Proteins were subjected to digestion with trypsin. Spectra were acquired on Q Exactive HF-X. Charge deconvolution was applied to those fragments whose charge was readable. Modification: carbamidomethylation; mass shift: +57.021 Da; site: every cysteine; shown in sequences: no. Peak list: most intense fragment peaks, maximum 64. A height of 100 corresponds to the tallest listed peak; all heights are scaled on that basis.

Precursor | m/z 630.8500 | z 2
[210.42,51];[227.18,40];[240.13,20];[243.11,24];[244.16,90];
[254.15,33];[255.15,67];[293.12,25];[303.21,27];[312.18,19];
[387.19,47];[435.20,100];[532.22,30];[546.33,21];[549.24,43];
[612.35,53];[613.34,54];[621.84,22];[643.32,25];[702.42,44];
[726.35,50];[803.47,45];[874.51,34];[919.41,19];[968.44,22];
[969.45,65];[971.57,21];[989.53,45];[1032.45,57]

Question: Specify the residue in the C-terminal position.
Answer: Lysine [K].

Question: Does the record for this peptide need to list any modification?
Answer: No modification to report.

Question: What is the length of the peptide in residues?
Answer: Number of residues: 12.

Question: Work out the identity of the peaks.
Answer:
m/z 303.21: y2 +RK
m/z 546.33: y4 +KD
m/z 702.42: y6 +GV
m/z 803.47: y7 +T
m/z 874.51: y8 +A
m/z 989.53: y9 +D
m/z 254.15: b3-H2O
m/z 244.16: a3
m/z 621.84: parent-H2O++

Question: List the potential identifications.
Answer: GTLDATGVKDRK
Match confidence: high